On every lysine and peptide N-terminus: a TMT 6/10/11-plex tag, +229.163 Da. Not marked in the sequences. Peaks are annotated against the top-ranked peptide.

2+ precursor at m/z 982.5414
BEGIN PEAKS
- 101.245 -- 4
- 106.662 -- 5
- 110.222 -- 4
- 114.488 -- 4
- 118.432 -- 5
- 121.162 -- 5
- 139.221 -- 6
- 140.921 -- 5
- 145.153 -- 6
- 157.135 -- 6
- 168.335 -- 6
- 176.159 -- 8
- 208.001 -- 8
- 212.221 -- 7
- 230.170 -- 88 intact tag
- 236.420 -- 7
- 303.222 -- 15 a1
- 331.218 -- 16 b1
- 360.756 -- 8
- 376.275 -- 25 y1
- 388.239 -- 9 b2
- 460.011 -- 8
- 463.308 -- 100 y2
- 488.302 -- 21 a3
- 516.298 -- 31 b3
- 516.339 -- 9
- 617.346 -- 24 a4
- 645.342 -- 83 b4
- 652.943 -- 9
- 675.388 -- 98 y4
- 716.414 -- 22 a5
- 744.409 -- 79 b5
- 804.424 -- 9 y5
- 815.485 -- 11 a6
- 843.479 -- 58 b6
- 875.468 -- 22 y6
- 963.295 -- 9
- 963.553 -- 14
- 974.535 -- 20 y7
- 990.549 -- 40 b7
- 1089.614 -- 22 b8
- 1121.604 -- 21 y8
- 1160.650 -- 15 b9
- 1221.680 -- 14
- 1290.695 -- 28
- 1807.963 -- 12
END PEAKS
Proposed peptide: TGQEVVFVAEPDSK
Est. probability: 99%
Modified residues: only the fixed ones; Elemental formula: C82[13C]8H144N18[15N]2O28; Error: +0.7 ppm; Bonds covered: 12 of 13; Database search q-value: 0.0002; Source protein: Dolichyl-diphosphooligosaccharide--protein glycosyltransferase subunit 2 (RPN2, F1PCT7); Location: 443-456; Protein's organism: Canis lupus; Precursor neutral mass: 1963.068 Da

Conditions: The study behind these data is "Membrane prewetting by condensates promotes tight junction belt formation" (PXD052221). Taxonomy: Canis lupus familiaris. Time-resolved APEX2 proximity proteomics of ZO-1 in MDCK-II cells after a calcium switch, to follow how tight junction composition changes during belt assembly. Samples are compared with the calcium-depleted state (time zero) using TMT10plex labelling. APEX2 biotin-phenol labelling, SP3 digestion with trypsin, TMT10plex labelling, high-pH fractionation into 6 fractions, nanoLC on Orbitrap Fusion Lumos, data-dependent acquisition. Recorded for this sample: strain: MDCK-II. The peptides result from digestion with trypsin. Instrument: Orbitrap Fusion Lumos.